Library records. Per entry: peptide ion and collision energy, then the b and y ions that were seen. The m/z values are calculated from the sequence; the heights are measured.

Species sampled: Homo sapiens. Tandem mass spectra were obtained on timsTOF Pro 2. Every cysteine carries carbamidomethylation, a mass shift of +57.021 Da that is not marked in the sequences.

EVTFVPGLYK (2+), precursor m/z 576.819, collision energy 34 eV
310.176	268	y2
330.166	159	b3
423.260	109	y3
480.282	377	y4
576.303	78	b5
577.334	999	y5
676.403	511	y6
730.377	126	b7
823.471	192	y7
924.519	149	y8
1023.587	68	y9

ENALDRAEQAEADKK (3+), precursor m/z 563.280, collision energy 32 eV
315.130	435	b3
390.235	316	y3
461.272	401	y4
573.299	709	y10++
590.314	290	y5
630.813	572	y11++
661.352	444	y6
687.355	726	y12++
722.873	999	y13++
770.379	632	b7
779.895	546	y14++
789.410	563	y7
899.422	418	b8
918.453	350	y8

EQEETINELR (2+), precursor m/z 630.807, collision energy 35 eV
288.203	999	y2
417.246	500	y3
531.289	754	y4
644.373	390	y5
745.420	322	y6
874.463	356	y7
973.411	576	b8
1003.505	567	y8

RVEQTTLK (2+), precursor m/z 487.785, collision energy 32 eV
385.219	999	b3
513.278	434	b4
614.326	251	b5
715.373	348	b6
818.462	331	y7
828.457	57	b7

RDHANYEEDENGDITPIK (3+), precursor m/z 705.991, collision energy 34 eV
357.250	504	y3
409.194	336	b3
458.297	814	y4
480.231	663	b4
508.215	739	b8++
565.729	487	b9++
571.381	344	y5
594.274	495	b5
630.250	520	b10++
686.408	470	y6
687.271	76	b11++
743.430	697	y7
757.338	302	b6
773.295	739	b13++
829.838	655	b14++
854.389	344	y15++
857.473	588	y8
880.361	462	b15++
886.380	479	b7
986.515	999	y9
1015.423	445	b8
1101.542	185	y10
1130.450	160	b9

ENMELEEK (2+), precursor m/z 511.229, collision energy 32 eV
244.093	591	b2
276.155	999	y2
405.198	417	y3
518.282	547	y4
647.325	695	y5
778.365	226	y6
892.408	313	y7

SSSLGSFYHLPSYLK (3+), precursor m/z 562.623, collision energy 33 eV
423.260	999	y3
584.313	500	y9++
607.345	599	y5
656.340	522	y11++
720.429	744	y6
857.488	566	y7
1020.551	566	y8

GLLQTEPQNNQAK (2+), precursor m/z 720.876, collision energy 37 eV
284.197	309	b3
513.303	880	b5
574.294	999	y5
642.346	535	b6
799.406	500	y7
928.448	464	y8
1029.496	511	y9
1157.555	630	y10